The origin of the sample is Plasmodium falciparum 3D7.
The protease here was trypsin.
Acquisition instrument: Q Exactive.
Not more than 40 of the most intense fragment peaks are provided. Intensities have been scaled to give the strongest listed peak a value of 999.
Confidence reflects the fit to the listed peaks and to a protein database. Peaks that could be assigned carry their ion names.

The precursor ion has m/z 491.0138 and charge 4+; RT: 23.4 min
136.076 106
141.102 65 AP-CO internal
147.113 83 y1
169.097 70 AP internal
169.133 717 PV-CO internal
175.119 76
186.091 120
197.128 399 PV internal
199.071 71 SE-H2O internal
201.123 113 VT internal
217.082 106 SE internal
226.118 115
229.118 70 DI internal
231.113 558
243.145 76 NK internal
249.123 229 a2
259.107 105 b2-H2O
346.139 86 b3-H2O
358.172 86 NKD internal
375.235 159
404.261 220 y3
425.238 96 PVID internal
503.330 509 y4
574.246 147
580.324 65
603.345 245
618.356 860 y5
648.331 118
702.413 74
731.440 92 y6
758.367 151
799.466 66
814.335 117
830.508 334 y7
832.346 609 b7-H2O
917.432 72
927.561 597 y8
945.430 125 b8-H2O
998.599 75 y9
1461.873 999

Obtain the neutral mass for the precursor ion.
The calculation (m/z − 1.00728) × 4 returns 1960.026 Da.

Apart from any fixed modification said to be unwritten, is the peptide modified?
No modifications to list.

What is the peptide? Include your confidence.
EFSENKDIAPVIDVTRK
Confidence: 0.99

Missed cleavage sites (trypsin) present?
The sequence shows 2: after K6 and R16.

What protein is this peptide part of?
60S ribosomal protein L27a, putative (PF3D7_0618300, C6KT23), residues 89 to 105.

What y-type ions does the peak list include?
y1, y3, y4, y5, y6, y7, y8 and y9.

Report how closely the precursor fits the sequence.
The mass error is -0.2 ppm, as the calculated m/z is 491.0139.